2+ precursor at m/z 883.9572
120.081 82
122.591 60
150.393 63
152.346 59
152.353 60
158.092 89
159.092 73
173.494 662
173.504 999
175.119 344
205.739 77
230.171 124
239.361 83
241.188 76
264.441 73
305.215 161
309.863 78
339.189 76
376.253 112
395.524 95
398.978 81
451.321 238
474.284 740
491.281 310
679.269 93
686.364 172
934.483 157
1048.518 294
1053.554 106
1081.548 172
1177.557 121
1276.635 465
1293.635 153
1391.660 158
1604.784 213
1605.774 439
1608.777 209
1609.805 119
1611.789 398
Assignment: [TMTpro]-ADVESQFPDWIR
Estimated confidence: 99%
Molecular formula: C74[13C]7H120N18[15N]2O24
Calculated mass: 1765.8960 Da
Share of listed intensity explained: 46%
Cleavages seen: 8 of 11
Protein's organism: Mus musculus
Observed mass: 1765.900 Da
Peaks accounted for: y1 175.119, y3 474.284, y5 686.364, y8 1048.518, y9 1177.557, y10 1276.635, y11 1391.660, b1 376.253, b2 491.281, b6 934.483, b7 1081.548, b9 1293.635, y1-NH3 158.092, a7 1053.554, F immonium 120.081, W immonium 159.092, tag ion 305.215

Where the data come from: The sample under study is from Mus musculus. Enzyme: trypsin. How were the spectra acquired? On Orbitrap Fusion, using HCD.